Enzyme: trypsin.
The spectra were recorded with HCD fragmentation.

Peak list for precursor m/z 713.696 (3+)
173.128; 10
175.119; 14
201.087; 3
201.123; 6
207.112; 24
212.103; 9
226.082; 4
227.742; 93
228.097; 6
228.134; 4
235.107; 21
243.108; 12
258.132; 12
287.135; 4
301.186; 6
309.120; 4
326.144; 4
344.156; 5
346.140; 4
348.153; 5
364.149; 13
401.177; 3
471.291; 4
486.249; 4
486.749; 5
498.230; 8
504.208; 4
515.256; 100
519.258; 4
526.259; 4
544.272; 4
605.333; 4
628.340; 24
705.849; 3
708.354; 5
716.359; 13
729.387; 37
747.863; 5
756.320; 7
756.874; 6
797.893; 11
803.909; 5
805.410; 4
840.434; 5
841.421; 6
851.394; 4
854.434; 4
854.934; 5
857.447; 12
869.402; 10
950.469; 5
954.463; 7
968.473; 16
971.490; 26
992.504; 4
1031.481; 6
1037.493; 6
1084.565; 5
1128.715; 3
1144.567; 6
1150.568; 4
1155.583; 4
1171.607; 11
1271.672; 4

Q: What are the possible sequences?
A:
  YAEFSSALVSINQTIPNER | 99%

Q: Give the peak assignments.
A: 173.128 -> int SI-CO, 175.119 -> y1, 201.087 -> int AE, 201.123 -> int SI, 207.112 -> a2, 212.103 -> int PN, 228.134 -> int IN, 235.107 -> b2, 243.108 -> int NQ, 258.132 -> y4++, 287.135 -> y2-NH3, 326.144 -> int NQT-H2O, 344.156 -> int NQT, 346.140 -> b3-H2O, 348.153 -> int AEF, 364.149 -> b3, 401.177 -> y3-NH3, 486.249 -> y8++, 498.230 -> y4-NH3, 515.256 -> y4, 628.340 -> y5, 729.387 -> y6, 756.320 -> b7, 851.394 -> b8-H2O, 857.447 -> y7, 869.402 -> b8, 950.469 -> b9-H2O, 954.463 -> y8-NH3, 968.473 -> b9, 971.490 -> y8, 1037.493 -> b10-H2O, 1084.565 -> y9, 1150.568 -> b11-H2O, 1171.607 -> y10

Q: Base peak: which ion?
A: The ion y4 gives the peak at m/z 515.256; it corresponds to the last 4 residues (PNER), charge 1+.